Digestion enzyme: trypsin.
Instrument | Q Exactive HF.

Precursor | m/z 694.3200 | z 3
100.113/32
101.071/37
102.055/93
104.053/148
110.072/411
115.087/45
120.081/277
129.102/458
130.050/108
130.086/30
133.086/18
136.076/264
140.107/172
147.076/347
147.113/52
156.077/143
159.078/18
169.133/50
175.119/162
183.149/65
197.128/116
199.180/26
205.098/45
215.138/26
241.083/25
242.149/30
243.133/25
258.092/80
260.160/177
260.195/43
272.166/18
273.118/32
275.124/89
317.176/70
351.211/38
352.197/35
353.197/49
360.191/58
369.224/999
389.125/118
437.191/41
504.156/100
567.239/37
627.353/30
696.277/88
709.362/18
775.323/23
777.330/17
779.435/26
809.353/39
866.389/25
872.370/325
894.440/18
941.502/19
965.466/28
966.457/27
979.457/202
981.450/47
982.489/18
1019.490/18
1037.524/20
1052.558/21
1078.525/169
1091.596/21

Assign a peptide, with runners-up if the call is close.
GEGHWEILGVMPC[Carbamidomethyl]MDPPR
Confidence in the match: 0.99

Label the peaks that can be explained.
102.055 is Imm-E | 104.053 is Imm-M | 110.072 is Imm-H | 159.078 is a2 | 175.119 is y1 | 215.138 is internal-EI-CO | 243.133 is internal-EI | 258.092 is internal-PC[Carbamidomethyl] | 351.211 is y3-H2O | 352.197 is y3-NH3 | 369.224 is y3 | 504.156 is internal-PC[Carbamidomethyl]MD | 567.239 is b5 | 696.277 is b6 | 775.323 is y6 | 809.353 is b7 | 872.370 is y7 | 979.457 is b9 | 1078.525 is b10

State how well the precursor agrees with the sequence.
The error is +2.5 ppm relative to the theoretical m/z of 694.3182.

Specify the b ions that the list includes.
b5, b6, b7, b9 and b10.